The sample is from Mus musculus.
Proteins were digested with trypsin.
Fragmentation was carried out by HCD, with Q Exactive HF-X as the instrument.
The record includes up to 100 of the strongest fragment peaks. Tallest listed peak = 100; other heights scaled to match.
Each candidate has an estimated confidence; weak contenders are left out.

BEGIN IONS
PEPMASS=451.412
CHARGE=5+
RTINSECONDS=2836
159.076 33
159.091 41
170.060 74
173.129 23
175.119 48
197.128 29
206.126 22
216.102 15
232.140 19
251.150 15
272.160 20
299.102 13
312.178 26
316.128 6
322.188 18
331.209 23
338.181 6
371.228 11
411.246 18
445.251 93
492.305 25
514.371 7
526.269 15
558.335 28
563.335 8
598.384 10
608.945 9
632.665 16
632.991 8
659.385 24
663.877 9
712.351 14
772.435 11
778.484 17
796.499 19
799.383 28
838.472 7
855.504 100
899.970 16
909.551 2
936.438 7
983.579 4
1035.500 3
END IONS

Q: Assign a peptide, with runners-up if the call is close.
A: WELDDSSEKQVHSWDVHR
Assignment confidence: almost certain, 99%

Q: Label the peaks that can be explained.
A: {"159.09": "imm W", "175.12": "y1", "206.13": "y3++", "312.18": "y2", "316.13": "b2", "411.25": "y3", "526.27": "y4", "608.95": "y15+++", "712.35": "y5", "799.38": "y6", "936.44": "y7", "1035.50": "y8"}
Likely also present: SALVKPVTINVGR (3+), giving b2 159.08, y2 232.14, b3 272.16, y3 331.21, b4 371.23, y4 445.25, y5 558.34, y6 659.39, y8 855.50